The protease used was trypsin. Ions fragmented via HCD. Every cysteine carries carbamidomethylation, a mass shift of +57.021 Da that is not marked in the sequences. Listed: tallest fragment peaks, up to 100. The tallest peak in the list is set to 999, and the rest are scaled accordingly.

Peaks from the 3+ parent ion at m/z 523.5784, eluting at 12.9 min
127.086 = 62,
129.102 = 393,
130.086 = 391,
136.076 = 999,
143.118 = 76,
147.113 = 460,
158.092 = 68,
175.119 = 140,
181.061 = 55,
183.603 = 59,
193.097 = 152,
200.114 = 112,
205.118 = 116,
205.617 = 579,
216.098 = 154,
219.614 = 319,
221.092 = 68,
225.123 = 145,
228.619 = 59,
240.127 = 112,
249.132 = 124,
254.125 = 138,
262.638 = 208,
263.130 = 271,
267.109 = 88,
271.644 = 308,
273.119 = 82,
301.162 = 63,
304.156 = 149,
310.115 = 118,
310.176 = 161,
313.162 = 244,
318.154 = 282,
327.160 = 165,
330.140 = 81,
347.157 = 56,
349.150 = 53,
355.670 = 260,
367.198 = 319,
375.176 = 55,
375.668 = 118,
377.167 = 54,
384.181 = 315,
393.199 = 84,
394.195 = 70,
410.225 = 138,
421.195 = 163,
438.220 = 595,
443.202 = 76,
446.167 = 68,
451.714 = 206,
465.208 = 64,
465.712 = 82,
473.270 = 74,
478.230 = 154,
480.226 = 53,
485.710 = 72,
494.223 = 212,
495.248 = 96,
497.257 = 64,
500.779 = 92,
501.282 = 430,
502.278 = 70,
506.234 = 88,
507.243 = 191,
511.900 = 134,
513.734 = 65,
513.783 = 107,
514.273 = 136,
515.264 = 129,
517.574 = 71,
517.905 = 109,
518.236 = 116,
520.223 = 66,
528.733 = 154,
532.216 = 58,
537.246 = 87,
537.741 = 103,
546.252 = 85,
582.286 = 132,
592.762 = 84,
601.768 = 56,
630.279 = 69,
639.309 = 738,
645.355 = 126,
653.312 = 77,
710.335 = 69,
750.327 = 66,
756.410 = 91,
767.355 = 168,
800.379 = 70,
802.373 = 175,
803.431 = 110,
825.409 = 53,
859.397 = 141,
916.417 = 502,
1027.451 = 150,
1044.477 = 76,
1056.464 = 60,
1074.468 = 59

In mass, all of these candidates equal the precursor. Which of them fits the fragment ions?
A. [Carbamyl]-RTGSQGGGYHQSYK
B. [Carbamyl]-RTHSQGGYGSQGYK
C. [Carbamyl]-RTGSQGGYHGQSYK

B, i.e. [Carbamyl]-RTHSQGGYGSQGYK.

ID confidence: confident, 99%
Marked peaks: 147.113: y1 | 310.176: y2 | 367.198: y3 | 582.286: y5 | 639.309: y6 | 802.373: y7 | 859.397: y8 | 916.417: y9 | 1044.477: y10 | 200.114: b1 | 301.162: b2 | 438.220: b3 | 219.614: b3(2+) | 263.130: b4(2+) | 653.312: b5 | 327.160: b5(2+) | 710.335: b6 | 355.670: b6(2+) | 767.355: b7 | 384.181: b7(2+) | 465.712: b8(2+) | 494.223: b9(2+) | 1074.468: b10 | 537.741: b10(2+) | 601.768: b11(2+) | 630.279: b12(2+) | 129.102: y1-H2O | 130.086: y1-NH3 | 478.230: y4-NH3 | 1027.451: y10-NH3 | 513.734: y10-H2O(2+) | 421.195: b3-NH3 | 507.243: b4-H2O | 254.125: b4-H2O(2+) | 318.154: b5-H2O(2+) | 347.157: b6-NH3(2+) | 750.327: b7-NH3 | 375.176: b7-H2O(2+) | 375.668: b7-NH3(2+) | 485.710: b9-NH3(2+) | 1056.464: b10-H2O | 528.733: b10-H2O(2+) | 592.762: b11-H2O(2+) | 410.225: a3 | 517.574: p-H2O(3+) | 517.905: p-NH3(3+) | 193.097: GY-CO internal | 216.098: SQ internal | 221.092: GY internal | 273.119: SQG internal | 330.140: SQGG internal | 349.150: QGY internal | 136.076: Imm-Y | 518.236: p-NH3(3+) 13C